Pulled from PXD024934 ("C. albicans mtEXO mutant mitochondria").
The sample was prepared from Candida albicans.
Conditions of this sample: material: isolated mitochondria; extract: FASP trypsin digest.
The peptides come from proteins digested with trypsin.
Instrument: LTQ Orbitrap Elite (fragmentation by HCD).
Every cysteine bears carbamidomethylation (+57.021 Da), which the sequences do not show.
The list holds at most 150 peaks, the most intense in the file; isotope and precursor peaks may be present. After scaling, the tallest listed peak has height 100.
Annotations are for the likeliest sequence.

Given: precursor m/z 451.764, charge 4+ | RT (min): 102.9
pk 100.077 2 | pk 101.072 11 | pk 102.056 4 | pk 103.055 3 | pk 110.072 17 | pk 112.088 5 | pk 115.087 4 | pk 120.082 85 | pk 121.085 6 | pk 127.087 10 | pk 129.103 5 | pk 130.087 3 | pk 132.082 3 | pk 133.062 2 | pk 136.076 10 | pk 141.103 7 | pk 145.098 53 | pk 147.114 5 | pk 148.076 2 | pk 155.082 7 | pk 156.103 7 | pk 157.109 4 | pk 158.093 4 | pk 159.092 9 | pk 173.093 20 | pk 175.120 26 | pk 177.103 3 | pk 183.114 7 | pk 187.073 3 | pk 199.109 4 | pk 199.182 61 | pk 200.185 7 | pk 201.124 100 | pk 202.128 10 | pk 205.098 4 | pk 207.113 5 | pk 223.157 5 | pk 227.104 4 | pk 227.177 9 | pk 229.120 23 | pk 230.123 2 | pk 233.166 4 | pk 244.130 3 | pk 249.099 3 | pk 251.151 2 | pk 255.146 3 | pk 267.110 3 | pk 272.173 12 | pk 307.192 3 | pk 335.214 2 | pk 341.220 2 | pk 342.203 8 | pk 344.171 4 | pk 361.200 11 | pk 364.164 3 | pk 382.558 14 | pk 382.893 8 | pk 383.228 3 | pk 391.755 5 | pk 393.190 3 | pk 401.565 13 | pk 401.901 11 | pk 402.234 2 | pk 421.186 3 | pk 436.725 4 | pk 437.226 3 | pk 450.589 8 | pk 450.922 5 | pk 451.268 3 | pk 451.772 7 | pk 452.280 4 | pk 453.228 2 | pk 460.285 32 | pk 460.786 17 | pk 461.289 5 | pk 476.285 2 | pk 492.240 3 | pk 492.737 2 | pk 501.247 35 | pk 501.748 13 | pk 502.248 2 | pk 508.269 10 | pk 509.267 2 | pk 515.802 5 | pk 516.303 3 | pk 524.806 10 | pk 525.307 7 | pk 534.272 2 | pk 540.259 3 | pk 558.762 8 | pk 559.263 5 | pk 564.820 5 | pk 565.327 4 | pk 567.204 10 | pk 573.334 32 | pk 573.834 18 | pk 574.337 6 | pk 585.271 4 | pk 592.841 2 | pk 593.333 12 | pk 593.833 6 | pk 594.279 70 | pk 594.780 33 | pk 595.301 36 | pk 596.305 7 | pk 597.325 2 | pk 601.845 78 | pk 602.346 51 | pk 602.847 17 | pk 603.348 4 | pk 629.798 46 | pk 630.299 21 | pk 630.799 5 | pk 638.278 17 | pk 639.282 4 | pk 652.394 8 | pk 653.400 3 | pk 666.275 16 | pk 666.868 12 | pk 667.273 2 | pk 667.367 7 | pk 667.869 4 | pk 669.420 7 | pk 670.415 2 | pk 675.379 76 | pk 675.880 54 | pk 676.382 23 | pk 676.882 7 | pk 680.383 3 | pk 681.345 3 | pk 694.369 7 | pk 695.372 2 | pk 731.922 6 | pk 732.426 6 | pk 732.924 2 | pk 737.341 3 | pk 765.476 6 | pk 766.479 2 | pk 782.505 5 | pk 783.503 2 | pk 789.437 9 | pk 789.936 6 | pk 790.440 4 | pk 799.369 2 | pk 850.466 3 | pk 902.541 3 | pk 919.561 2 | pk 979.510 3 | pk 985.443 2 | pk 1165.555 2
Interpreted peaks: 175.120 -> y1, 272.173 -> y2, 669.420 -> y5, 335.214 -> y5^2, 782.505 -> y6, 391.755 -> y6^2, 919.561 -> y7, 460.285 -> y7^2, 307.192 -> y7^3, 524.806 -> y8^2, 573.334 -> y9^2, 382.558 -> y9^3, 601.845 -> y10^2, 401.565 -> y10^3, 675.379 -> y11^2, 731.922 -> y12^2, 789.437 -> y13^2, 227.177 -> b2, 342.203 -> b3, 157.109 -> y1-18, 158.093 -> y1-17, 255.146 -> y2-17, 652.394 -> y5-17, 765.476 -> y6-17, 902.541 -> y7-17, 515.802 -> y8-18^2, 564.820 -> y9-17^2, 592.841 -> y10-18^2, 593.333 -> y10-17^2, 666.868 -> y11-17^2, 199.182 -> a2, 127.087 -> int GP-28, 155.082 -> int GP, 177.103 -> int FG-28, 199.109 -> int PE-28, 201.124 -> int ID-28, 205.098 -> int FG, 223.157 -> int HI-28, 227.104 -> int PE, 229.120 -> int ID, 249.099 -> int EH-18, 251.151 -> int HI, 267.110 -> int EH, 364.164 -> int PEH, 421.186 -> int GPEH, 101.072 -> Q immonium, 102.056 -> E immonium, 110.072 -> H immonium, 112.088 -> R-17 immonium, 120.082 -> F immonium, 121.085 -> F immonium M+1, 200.185 -> a2 M+1, 202.128 -> int ID-28 M+1, 230.123 -> int ID M+1, 382.893 -> y9^3 M+1, 383.228 -> y9^3 M+2, 401.901 -> y10^3 M+1, 402.234 -> y10^3 M+2, 460.786 -> y7^2 M+1, 461.289 -> y7^2 M+2, 516.303 -> y8-18^2 M+1, 525.307 -> y8^2 M+1, 565.327 -> y9-17^2 M+1, 573.834 -> y9^2 M+1, 574.337 -> y9^2 M+2, 593.833 -> y10-17^2 M+1, 602.346 -> y10^2 M+1, 602.847 -> y10^2 M+2, 603.348 -> y10^2 M+3, 653.400 -> y5-17 M+1, 667.367 -> y11-17^2 M+1, 667.869 -> y11-17^2 M+2, 675.880 -> y11^2 M+1, 676.382 -> y11^2 M+2, 676.882 -> y11^2 M+3, 732.426 -> y12^2 M+1, 732.924 -> y12^2 M+2, 766.479 -> y6-17 M+1, 783.503 -> y6 M+1, 789.936 -> y13^2 M+1, 790.440 -> y13^2 M+2
Suggested sequence: LIDIFGPEHIQLRPR
Confidence: 99%
Other contenders: none found
Mods: none
Calculated monoisotopic mass: 1803.0155 Da
Intensity explained: 64%
Bond coverage: 11 of 14
From protein: Dolichol-phosphate mannosyltransferase subunit 1 (DPM1, A0A1D8PEA2)
Location: 57-71
Protein's organism: Candida albicans
Neutral mass: 1803.027 Da